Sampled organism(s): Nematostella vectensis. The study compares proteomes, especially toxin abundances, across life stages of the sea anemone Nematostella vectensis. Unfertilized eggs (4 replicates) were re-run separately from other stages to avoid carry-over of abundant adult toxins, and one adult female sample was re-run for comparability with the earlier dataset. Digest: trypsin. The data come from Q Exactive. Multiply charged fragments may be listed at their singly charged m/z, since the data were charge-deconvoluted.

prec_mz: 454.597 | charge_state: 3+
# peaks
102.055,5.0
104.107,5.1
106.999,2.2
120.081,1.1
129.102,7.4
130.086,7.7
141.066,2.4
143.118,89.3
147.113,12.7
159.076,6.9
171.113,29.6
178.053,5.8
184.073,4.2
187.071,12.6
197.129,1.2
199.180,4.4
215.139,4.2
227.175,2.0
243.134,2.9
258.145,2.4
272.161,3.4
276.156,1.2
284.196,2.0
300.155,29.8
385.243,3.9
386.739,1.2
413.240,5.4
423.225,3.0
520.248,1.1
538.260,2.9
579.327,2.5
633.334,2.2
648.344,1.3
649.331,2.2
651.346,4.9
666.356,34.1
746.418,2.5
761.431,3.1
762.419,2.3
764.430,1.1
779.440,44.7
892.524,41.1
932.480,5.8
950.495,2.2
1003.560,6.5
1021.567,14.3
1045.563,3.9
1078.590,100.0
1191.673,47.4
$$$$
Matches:
1. GLIGEIISRFEK	0.99
Mods: none | Chemical formula: C62H104N16O18 | Bond coverage: 10 of 11 | Measured neutral mass: 1360.769 Da
Annotation: 102.055: imm. E, 120.081: imm. F, 129.102: y(1)-H2O, 130.086: y(1)-NH3, 143.118: a(2), 147.113: y(1), 159.076: internal-GE-CO, 171.113: b(2), 187.071: internal-GE, 199.180: internal-LI-CO, 215.139: internal-EI-CO, 227.175: internal-LI, 243.134: internal-EI, 258.145: y(2)-H2O, 276.156: y(2), 284.196: b(3), 300.155: internal-IGE, 413.240: internal-LIGE, 423.225: y(3), 520.248: internal-SRFE, 579.327: y(4), 648.344: y(5)-H2O, 649.331: y(5)-NH3, 666.356: y(5), 761.431: y(6)-H2O, 762.419: y(6)-NH3, 779.440: y(6), 892.524: y(7), 1003.560: y(8)-H2O, 1021.567: y(8), 1078.590: y(9), 1191.673: y(10)